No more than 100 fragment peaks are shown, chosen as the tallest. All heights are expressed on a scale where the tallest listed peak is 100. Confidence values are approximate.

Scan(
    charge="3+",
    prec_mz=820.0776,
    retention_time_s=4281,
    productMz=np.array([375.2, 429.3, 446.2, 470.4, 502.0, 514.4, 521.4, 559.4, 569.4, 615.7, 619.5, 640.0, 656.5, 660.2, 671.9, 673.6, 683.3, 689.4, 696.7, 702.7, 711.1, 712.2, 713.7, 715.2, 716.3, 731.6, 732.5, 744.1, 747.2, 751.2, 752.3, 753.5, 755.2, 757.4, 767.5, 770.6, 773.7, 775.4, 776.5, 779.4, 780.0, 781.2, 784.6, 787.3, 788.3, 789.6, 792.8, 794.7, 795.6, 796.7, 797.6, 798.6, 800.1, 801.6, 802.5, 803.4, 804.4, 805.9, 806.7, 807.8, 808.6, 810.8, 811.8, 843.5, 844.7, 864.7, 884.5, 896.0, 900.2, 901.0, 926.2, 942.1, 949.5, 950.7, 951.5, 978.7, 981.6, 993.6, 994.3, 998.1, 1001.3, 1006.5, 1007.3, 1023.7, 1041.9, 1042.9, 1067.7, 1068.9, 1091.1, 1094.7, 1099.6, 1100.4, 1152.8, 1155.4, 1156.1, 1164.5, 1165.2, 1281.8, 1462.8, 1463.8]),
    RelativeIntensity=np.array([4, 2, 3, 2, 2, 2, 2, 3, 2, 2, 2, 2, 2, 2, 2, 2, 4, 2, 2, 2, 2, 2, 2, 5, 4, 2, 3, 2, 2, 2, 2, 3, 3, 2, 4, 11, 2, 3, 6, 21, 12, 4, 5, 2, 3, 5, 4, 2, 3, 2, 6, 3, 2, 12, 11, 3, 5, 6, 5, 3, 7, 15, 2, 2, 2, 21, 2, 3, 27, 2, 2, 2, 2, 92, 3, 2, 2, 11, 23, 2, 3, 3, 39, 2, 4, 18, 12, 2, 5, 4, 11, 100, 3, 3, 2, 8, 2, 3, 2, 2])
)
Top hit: MQDAITAVAGASSNTNHPMLR[+10.0083]PR[+10.0083]
How sure: 0.98
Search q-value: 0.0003
Protein match: ATP synthase gamma chain (atpG, A6QIU8)
Protein positions: 49-71
Precursor neutral mass: 2457.211 Da
Annotation: 375.2 is b3 | 446.2 is b4 | 660.2 is b6 | 770.6 is y14-H2O^2 or y22-H2O^3 | 779.4 is y14^2 | 789.6 is y6 | 864.7 is y16^2 | 900.2 is y17^2 | 950.7 is y18^2 | 1007.3 is y19^2 | 1042.9 is y20^2 | 1100.4 is y21^2

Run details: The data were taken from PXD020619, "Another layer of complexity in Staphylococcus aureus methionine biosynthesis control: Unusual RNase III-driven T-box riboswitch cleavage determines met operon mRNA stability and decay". Material from Staphylococcus aureus subsp. aureus str. Newman was analysed. Digested with trypsin. These are CID spectra. Low-resolution MS/MS; allow 0.5 m/z on fragment masses.